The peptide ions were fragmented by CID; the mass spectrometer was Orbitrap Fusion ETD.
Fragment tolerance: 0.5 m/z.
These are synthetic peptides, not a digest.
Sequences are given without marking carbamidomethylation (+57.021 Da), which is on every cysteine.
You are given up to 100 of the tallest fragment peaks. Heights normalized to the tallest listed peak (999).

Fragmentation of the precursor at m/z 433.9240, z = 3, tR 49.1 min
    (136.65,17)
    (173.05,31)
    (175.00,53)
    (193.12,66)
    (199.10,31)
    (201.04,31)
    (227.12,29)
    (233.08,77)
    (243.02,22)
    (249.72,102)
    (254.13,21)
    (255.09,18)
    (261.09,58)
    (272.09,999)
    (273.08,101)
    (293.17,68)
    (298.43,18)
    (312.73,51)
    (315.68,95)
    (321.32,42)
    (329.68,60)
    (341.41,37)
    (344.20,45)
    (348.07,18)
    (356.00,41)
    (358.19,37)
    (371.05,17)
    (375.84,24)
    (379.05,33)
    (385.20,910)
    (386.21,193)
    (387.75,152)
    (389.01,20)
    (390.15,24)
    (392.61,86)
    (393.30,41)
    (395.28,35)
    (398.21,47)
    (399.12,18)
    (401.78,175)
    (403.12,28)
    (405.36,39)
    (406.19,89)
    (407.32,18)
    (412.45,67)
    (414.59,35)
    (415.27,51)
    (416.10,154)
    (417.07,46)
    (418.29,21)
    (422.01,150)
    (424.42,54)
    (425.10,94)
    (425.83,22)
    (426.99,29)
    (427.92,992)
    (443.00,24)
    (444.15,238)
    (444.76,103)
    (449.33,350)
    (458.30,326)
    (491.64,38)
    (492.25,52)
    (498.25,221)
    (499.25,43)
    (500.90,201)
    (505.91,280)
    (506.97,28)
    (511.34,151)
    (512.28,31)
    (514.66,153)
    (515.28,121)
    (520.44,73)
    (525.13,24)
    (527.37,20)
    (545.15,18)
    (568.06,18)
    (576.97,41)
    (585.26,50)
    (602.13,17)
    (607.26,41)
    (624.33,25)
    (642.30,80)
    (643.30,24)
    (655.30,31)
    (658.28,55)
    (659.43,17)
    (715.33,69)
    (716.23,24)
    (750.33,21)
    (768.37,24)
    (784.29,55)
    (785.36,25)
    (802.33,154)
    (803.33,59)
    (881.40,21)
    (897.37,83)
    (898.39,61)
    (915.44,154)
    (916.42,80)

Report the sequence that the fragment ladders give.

Precursor m/z 433.9240 at 3+ works out to 1298.750 Da neutral mass.

The y ladder begins at 19.018 (water plus a proton) and is read from the C-terminus:
y1 175.00: +155.98 = R
y2 272.09: +97.09 = P
y3 385.20: +113.11 = L/I
y4 498.25: +113.05 = L/I
y5 585.26: +87.01 = S
y6 642.30: +57.04 = G
Going from the last y ion to the whole peptide (MH+): 657.46 = a gap of unknown composition

b ladder (N-terminus first), start = proton (1.007):
b2 261.09: +260.08 = a mass that would fit E + M, or F + L/I, or L/I + M(+15.99), or P + Y
b3 398.21: +137.12 = H
b5 658.28: +260.07 = a mass that would fit E + M, or F + L/I, or L/I + M(+15.99), or P + Y
b6 715.33: +57.05 = G
b7 802.33: +87.00 = S
b8 915.44: +113.11 = L/I
Gap from the last b ion to MH+ - H2O: 366.31 = a gap of unknown composition

Combined: [260.08 Da]H[260.07 Da]GSLLPR. These steps give only the mass of each gap. Leu and Ile weigh the same, so both are written L.

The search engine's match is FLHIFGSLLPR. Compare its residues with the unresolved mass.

Gap 260.08 -> FL (260.152)
Gap 260.07 -> IF (260.152)
Total: 1298.750 Da calculated, 1298.750 Da from the precursor.

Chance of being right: 0.99
Assigned peaks: y1 175.00 | y2 272.09 | y3 385.20 | y4 498.25 | y4++ 249.72 | y5 585.26 | y5++ 293.17 | y6 642.30 | y7++ 395.28 | b2 261.09 | b3 398.21 | b5 658.28 | b6 715.33 | b7 802.33 | b7++ 401.78 | b8 915.44 | b8++ 458.30 | b9++ 514.66 | y2-H2O 254.13 | b7-H2O++ 392.61 | b8-H2O++ 449.33 | b9-H2O++ 505.91 | a2 233.08 | b4 or y9-H2O++ 511.34 | precursor-H2O+++ 427.92 | y3 isotope 386.21 | y4 isotope 499.25 | y6 isotope 643.30 | b5 isotope 659.43 | b6 isotope 716.23 | b7 isotope 803.33 | b8 isotope 916.42